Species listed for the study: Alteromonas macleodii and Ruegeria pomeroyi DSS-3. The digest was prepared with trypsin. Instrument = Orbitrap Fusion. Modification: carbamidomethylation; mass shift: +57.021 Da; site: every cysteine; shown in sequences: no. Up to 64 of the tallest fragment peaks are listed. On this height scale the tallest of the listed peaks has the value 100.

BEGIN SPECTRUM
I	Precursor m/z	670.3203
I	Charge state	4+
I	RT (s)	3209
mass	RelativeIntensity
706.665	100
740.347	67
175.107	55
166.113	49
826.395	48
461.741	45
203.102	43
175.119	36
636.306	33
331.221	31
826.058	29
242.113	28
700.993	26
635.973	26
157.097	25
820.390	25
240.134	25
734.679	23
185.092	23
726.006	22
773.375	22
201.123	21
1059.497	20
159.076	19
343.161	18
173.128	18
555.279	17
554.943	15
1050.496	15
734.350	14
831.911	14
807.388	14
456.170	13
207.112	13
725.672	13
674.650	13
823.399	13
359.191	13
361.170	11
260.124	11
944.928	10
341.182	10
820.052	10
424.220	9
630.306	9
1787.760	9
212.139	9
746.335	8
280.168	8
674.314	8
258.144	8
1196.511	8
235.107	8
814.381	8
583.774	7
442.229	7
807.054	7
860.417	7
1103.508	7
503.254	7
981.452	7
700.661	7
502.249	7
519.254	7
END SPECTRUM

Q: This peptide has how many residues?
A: Number of residues: 23.

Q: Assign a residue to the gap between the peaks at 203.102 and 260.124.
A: A difference of 57.022 is observed; it matches glycine (G), residue mass 57.021.

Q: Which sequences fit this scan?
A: TTGTVTPDQDKPRDEDAYELDRR, firm

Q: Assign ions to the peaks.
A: y1 +R (175.119), y2 +R (331.221), y2²⁺ (166.113), y4²⁺ +LD (280.168), y7²⁺ +AYE (461.741), y8²⁺ +D (519.254), y9²⁺ +E (583.774), y13²⁺ (831.911), y13³⁺ (554.943), y15³⁺ +QD (635.973), y16³⁺ +D (674.314), y17²⁺ +P (1059.497), y17³⁺ (706.665), y18³⁺ +T (740.347), y20³⁺ +TV (807.054), y21³⁺ +G (826.058), b2 +TT (203.102), b3 +G (260.124), b4 +T (361.170), y13-NH3²⁺ (823.399), y17-H2O²⁺ (1050.496), b2-H2O (185.092), b3-H2O (242.113), b4-H2O (343.161), b5-H2O (442.229), a2 (175.107), internal TG (159.076), internal TV-CO (173.128), internal TV (201.123), internal AY-CO (207.112), internal AY (235.107), internal GTV-H2O (240.134), internal GTV (258.144), internal DKP (341.182), internal TGTV (359.191), internal PDQD (456.170), y13³⁺ 13C (555.279), y15³⁺ 13C (636.306), y16³⁺ 13C (674.650), y20³⁺ 13C (807.388), y21³⁺ 13C (826.395)

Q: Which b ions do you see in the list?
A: b2, b3 and b4.

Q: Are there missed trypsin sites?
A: Yes: after R13 and R22 (2 in all).

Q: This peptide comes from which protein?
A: Magnesium transporter MgtE (mgtE, Q5LP93, Ruegeria pomeroyi), residues 2 to 24.